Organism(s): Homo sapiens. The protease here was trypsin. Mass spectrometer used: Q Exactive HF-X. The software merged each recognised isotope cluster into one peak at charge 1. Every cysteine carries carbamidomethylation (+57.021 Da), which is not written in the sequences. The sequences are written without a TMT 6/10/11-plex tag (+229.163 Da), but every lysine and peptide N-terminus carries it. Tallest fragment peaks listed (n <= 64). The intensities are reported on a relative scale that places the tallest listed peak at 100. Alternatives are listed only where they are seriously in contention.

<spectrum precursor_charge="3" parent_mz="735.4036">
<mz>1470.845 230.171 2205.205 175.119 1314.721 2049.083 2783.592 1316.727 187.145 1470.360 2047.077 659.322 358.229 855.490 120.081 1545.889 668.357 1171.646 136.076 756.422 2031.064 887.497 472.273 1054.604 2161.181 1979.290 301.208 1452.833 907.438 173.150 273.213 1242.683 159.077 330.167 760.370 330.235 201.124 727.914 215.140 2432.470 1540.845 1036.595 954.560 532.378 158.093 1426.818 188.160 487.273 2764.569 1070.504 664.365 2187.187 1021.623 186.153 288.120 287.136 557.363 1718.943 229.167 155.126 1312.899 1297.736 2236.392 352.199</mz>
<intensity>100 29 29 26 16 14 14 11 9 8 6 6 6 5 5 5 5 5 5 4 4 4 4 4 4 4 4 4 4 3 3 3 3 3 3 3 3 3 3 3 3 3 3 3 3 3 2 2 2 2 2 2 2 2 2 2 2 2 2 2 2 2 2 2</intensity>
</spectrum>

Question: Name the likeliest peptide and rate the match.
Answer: QEGDTFYIKTSTTVR, 99%

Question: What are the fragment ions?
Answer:
mz,ion
120.081,Imm-F
136.076,Imm-Y
158.093,y1-NH3
175.119,y1
230.171,whole tag
330.235,a1
358.229,b1
487.273,b2
659.322,b4
664.365,y6
760.370,b5
907.438,b6
1021.623,y7
1070.504,b7
1426.818,y10-H2O
1540.845,b9
1545.889,y11

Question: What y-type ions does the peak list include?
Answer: y1, y6, y7 and y11.

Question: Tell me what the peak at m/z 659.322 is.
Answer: m/z 659.322: b4, the first 4 residues (QEGD), charge 1+.